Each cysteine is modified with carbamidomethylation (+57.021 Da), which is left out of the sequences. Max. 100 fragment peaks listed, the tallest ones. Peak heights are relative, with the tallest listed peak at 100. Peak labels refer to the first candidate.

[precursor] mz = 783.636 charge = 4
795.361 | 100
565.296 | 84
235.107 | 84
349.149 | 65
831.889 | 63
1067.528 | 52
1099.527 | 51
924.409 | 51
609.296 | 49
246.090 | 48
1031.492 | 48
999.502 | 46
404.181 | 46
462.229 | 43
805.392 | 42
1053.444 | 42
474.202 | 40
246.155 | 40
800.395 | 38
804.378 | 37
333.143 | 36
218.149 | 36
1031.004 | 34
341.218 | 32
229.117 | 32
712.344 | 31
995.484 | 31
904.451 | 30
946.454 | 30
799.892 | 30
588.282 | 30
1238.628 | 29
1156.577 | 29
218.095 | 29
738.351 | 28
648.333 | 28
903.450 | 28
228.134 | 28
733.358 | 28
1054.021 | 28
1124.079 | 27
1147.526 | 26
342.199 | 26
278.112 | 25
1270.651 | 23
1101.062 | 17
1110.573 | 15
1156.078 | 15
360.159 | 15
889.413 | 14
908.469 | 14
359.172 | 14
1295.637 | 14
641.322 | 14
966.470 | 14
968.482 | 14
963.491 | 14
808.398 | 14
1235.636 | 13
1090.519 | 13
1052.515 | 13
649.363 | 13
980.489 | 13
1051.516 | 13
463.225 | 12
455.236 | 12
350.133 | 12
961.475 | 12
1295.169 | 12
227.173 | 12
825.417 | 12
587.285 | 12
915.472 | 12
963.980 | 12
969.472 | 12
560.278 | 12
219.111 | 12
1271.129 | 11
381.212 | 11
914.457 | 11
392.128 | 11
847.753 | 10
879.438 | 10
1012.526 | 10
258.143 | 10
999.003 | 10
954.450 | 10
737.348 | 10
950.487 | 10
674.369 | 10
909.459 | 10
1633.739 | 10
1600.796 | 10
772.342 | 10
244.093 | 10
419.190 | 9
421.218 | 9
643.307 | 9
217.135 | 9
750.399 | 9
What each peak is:
mz,ion
565.296,y5
235.107,b2
349.149,b3
831.889,y13^2+
1067.528,y18-CH4SO^2+
1099.527,y18^2+
474.202,int NMLD
800.395,b14^2+ 13C
218.149,y2
1031.004,y17^2+
712.344,y6
995.484,y16^2+
799.892,b14^2+
1156.577,y19^2+ 13C
648.333,y6-CH4SO
733.358,y18^3+
1124.079,y19-CH4SO^2+
342.199,int LDI
1156.078,y19^2+
360.159,int MLD
889.413,y14^2+
359.172,int NML
966.470,y24^3+
808.398,y7-NH3
1090.519,y18-H2O^2+
825.417,y7
381.212,y3
999.003,y17-CH4SO^2+
954.450,y8
419.190,int PSYA
Sequence: AYNMLDIIHAVIDEREFFEIM[Oxidation]PSYAK, near certain, 98%
Modifications: oxidation on M21; Calculated mass: 3130.5144 Da; Share of listed intensity explained: 38%; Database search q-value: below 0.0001; Protein: Propionyl-CoA carboxylase beta chain, mitochondrial (Pccb, Q99MN9); Taxon: Mus musculus; Neutral mass: 3130.515 Da; Residues the ladder does not order: A1-Y2, M4-I7, V11-I12, R15-F18, P22-S23, A25-K26
Probably mixed in: AFVHWYVGEGM[Oxidation]EEGEFSEAR (3+, m/z 782.68): b2 219.111, y2 246.155, b4 455.236, y4 462.229, y5 609.296, y7 795.361, b6 804.378, b7 903.450, y9 1053.444

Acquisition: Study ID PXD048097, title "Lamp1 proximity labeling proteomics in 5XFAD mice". Derived from Mus musculus. Experimental condition: treatment: proximity labeling with Lamp1 bait. enzyme=trypsin. Note that the data were acquired on Q Exactive with HCD fragmentation.